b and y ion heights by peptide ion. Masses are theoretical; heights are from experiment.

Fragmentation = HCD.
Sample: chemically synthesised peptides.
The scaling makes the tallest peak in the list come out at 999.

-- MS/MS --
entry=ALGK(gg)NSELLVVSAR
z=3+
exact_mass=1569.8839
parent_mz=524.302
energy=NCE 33
m/z  интенсивность  отнесение
175.1190  100  y1
185.1284  90  b2
242.1499  10  b3
246.1561  50  y2
266.1661  20  y5 2+
333.1881  370  y3
407.7063  20  b7 2+
432.2565  909  y4
464.2484  20  b8 2+
484.2878  40  b4
520.7904  10  b9 2+
531.3250  999  y5
598.3307  30  b5
644.4090  470  y6
685.3628  40  b6
693.8886  20  y12 2+
757.4930  170  y7
814.4053  170  b7
886.5356  30  y8
927.4894  280  b8
973.5677  50  y9
1040.5735  110  b9
1087.6106  70  y10

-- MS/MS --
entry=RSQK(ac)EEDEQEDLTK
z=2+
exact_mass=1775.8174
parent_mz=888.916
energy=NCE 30
m/z  интенсивность  отнесение
147.1128  460  y1
244.1404  30  b2
248.1605  999  y2
361.2445  450  y3
372.1990  40  b3
458.2120  40  b7 2+
476.2715  320  y4
522.7333  140  b8 2+
542.3045  180  b4
586.7626  150  b9 2+
605.3141  160  y5
651.2839  50  b10 2+
671.3471  310  b5
708.7973  240  b11 2+
733.3727  140  y6
800.3897  340  b6
815.8632  160  b13 2+
862.4153  270  y7
915.4166  759  b7
977.4422  50  y8
1044.4592  410  b8
1172.5178  220  b9
1301.5604  250  b10
1416.5874  869  b11
1529.6714  310  b12
1630.7191  100  b13

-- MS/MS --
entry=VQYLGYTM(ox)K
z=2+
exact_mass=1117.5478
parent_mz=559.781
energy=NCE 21
m/z  интенсивность  отнесение
147.1128  10  y1
228.1343  669  b2
294.1482  10  y2
391.1976  190  b3
395.1959  40  y3
446.2177  20  y7 2+
504.2816  70  b4
510.2469  90  y8 2+
558.2592  40  y4
561.3031  10  b5
615.2807  280  y5
724.3665  20  b6
728.3647  210  y6
891.4280  999  y7
1019.4866  20  y8

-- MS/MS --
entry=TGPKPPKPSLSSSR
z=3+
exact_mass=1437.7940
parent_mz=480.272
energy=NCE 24
m/z  интенсивность  отнесение
159.0764  70  b2
175.1190  10  y1
289.6685  20  b6 2+
349.1830  30  y3
353.7159  80  b7 2+
367.1956  999  y7 2+
384.2242  30  b4
402.2423  90  b8 2+
436.2150  140  y4
445.7584  30  b9 2+
481.2769  40  b5
502.3004  30  b10 2+
528.2958  280  y10 2+
545.8164  10  b11 2+
549.2991  110  y5
578.3297  30  b6
592.3433  20  y11 2+
636.3311  150  y6
640.8697  50  y12 2+
669.3804  20  y13 2+
706.4246  270  b7
733.3839  260  y7

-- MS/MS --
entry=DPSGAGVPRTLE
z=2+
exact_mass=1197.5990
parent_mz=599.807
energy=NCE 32
m/z  интенсивность  отнесение
148.0604  40  y1
213.0870  230  b2
261.1445  10  y2
300.1190  180  b3
357.1405  120  b4
428.1776  200  b5
469.7382  20  b10 2+
485.1991  140  b6
518.2933  30  y4
542.2933  150  y11 2+
584.2675  130  b7
615.3461  999  y5
714.4145  120  y6
771.4359  919  y7
842.4730  350  y8
899.4945  739  y9
938.4690  20  b10
986.5266  629  y10
1051.5531  10  b11

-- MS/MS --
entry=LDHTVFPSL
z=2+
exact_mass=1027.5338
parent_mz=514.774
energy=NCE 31
m/z  интенсивность  отнесение
110.0706  90  immonium H
132.1019  370  y1
219.1339  240  y2
229.1183  70  b2
316.1867  699  y3
357.1845  30  b6 2+
366.1772  150  b3
405.7109  60  b7 2+
463.2551  80  y4
467.2249  350  b4
566.2933  609  b5
713.3617  999  b6
897.4465  90  b8

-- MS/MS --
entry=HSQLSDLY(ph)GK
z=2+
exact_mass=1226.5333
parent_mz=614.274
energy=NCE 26
m/z  интенсивность  отнесение
147.1128  280  y1
204.1343  290  y2
225.0982  909  b2
447.1639  350  y3
466.2408  330  b4
560.2480  549  y4
668.2998  390  b6
762.3069  460  y6
781.3839  140  b7
875.3911  460  y7
1003.4496  120  y8
1024.4136  150  b8
1081.4351  120  b9
1090.4817  999  y9

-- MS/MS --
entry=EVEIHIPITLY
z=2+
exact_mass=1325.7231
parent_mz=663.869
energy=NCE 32
m/z  интенсивность  отнесение
182.0812  390  y1
229.1183  60  b2
295.1652  270  y2
358.1609  40  b3
396.2129  30  y3
409.7240  40  b7 2+
471.2449  20  b4
606.3497  50  y5
608.3038  490  b5
721.3879  999  b6
818.4407  40  b7
931.5247  120  b8
969.5768  20  y8
1032.5724  160  b9

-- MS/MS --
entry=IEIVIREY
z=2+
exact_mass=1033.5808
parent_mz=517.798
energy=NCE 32
m/z  интенсивность  отнесение
182.0812  20  y1
243.1339  549  b2
356.2180  80  b3
455.2864  20  b4
467.2249  90  y3
580.3090  310  y4
679.3774  529  y5
724.4716  10  b6
792.4614  999  y6
921.5040  360  y7